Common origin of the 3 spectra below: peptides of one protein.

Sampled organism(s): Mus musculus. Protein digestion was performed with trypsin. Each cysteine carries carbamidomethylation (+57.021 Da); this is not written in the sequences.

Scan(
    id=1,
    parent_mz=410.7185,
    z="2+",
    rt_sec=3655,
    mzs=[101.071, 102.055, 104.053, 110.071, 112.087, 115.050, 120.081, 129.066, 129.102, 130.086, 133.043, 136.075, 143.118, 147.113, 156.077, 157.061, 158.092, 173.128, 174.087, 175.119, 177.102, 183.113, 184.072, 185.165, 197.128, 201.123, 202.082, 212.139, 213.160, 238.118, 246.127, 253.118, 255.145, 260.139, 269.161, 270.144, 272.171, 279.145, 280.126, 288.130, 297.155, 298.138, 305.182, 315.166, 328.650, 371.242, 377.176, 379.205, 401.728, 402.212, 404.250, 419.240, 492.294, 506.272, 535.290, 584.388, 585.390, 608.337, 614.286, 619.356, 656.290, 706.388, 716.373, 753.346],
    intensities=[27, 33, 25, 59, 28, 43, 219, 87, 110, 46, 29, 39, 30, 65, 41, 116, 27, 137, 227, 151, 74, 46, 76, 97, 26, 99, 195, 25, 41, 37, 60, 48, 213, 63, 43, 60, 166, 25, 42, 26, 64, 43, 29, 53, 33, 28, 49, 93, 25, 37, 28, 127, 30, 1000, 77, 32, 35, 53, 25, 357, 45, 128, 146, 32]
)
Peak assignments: 175.119: y1 | 272.171: y2 | 419.240: y3 | 506.272: y4 | 619.356: y5 | 706.388: y6 | 202.082: b2 | 315.166: b3 | 158.092: y1-NH3 | 255.145: y2-NH3 | 184.072: b2-H2O | 297.155: b3-H2O | 298.138: b3-NH3 | 174.087: a2 | 173.128: internal-SI-CO | 183.113: internal-SI-H2O | 201.123: internal-SI | 112.087: immonium R-NH3 | 120.081: immonium F
Matches:
#1 NSISFPR - 99%

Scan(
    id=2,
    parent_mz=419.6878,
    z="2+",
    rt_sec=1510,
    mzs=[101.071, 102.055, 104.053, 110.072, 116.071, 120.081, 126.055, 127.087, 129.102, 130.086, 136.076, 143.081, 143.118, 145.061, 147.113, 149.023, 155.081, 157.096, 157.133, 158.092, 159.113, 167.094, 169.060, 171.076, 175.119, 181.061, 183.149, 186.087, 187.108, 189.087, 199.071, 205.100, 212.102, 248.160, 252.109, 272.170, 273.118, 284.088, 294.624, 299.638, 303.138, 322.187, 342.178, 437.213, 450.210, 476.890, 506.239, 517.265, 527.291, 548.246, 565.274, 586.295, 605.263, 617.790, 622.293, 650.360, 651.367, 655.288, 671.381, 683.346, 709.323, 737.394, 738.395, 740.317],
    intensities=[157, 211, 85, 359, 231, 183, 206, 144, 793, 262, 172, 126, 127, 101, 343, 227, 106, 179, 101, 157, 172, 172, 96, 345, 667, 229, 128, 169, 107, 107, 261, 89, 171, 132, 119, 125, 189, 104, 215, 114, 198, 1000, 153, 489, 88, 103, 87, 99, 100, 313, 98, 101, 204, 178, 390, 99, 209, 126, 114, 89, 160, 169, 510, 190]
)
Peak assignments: 175.119: y1 | 322.187: y2 | 437.213: y3 | 565.274: y4 | 622.293: y5 | 709.323: y6 | 158.092: y1-NH3 | 548.246: y4-NH3 | 605.263: y5-NH3 | 303.138: y5-NH3^2+ | 199.071: b2-H2O | 102.055: a1 | 189.087: a2 | 273.118: internal-SGQ | 101.071: immonium Q | 120.081: immonium F
Matches:
#1 ESGQDFR - 99%

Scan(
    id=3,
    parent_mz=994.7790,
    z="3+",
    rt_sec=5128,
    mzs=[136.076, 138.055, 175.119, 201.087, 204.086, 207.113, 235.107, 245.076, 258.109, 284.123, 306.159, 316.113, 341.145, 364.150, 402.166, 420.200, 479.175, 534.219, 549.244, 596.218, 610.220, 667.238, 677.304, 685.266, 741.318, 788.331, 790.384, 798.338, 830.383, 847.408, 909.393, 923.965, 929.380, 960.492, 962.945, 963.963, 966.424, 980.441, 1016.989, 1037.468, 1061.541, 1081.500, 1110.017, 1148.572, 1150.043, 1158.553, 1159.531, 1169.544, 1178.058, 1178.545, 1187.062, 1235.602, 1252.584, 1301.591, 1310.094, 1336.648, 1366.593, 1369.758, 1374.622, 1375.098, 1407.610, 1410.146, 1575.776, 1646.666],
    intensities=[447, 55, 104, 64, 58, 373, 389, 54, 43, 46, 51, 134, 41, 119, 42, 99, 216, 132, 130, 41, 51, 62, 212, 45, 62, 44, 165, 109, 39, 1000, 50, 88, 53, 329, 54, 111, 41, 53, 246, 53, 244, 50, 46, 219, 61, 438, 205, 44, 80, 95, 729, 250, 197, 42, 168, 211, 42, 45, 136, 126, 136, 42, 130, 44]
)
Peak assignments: 175.119: y1 | 306.159: y2 | 420.200: y3 | 549.244: y4 | 677.304: y5 | 790.384: y6 | 847.408: y7 | 960.492: y8 | 1061.541: y9 | 1148.572: y10 | 1235.602: y11 | 1336.648: y12 | 1575.776: y15 | 923.965: y17^2+ | 1016.989: y19^2+ | 1081.500: y20^2+ | 1110.017: y21^2+ | 1158.553: y22^2+ | 1187.062: y23^2+ | 1252.584: y24^2+ | 1310.094: y25^2+ | 1374.622: y26^2+ | 1410.146: y27^2+ | 235.107: b2 | 364.150: b3 | 479.175: b4 | 610.220: b5 | 667.238: b6 | 788.331: b15^2+ | 1646.666: b16 | 830.383: y7-NH3 | 1150.043: y22-NH3^2+ | 1178.058: y23-H2O^2+ | 1178.545: y23-NH3^2+ | 1301.591: y25-NH3^2+ | 207.113: a2 | 201.087: internal-AE | 245.076: internal-ED | 258.109: internal-QE | 284.123: internal-PGE | 316.113: internal-AED | 341.145: internal-GPGE | 136.076: immonium Y
Matches:
#1 YAEDMGPGEGERDPAATSSTLGLQENMR - 99%

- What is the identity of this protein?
  P2X purinoceptor 1 (P2rx1, P51576).

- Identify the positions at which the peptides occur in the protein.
  NSISFPR (191-197), ESGQDFR (238-244), YAEDMGPGEGERDPAATSSTLGLQENMR (370-397).

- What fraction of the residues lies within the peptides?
  Coverage by residue: 42 of 399 (11%).